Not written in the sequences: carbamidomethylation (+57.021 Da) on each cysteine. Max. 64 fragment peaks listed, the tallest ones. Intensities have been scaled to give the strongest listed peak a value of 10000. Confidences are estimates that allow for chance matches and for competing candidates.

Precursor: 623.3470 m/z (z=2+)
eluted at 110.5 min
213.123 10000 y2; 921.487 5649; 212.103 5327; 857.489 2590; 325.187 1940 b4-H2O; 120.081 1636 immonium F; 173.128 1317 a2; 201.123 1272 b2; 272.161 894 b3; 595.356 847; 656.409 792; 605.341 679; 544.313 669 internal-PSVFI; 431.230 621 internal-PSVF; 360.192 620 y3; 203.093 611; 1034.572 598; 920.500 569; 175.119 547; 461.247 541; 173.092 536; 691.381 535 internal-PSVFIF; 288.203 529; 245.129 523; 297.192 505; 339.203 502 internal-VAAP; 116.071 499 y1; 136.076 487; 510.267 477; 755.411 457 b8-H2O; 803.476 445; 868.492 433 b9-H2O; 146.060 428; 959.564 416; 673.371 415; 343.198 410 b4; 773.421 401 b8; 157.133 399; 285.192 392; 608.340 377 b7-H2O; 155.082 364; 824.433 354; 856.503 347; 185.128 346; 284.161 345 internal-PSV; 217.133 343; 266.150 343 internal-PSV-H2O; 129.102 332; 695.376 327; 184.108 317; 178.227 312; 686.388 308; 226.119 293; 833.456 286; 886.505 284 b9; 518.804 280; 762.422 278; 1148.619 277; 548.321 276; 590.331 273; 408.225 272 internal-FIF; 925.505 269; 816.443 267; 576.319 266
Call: TVAAPSVFIFPP
Match probability: 99%
Chemical formula: C62H92N12O15
Precursor error: -0.9 ppm
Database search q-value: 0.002
Residues the ladder does not order: T1-V2, P5-F8

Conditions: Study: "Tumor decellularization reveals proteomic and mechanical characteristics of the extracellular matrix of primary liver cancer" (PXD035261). The sample comes from Homo sapiens. The protease here was trypsin. MS instrument: Orbitrap Fusion Lumos | fragmentation: HCD.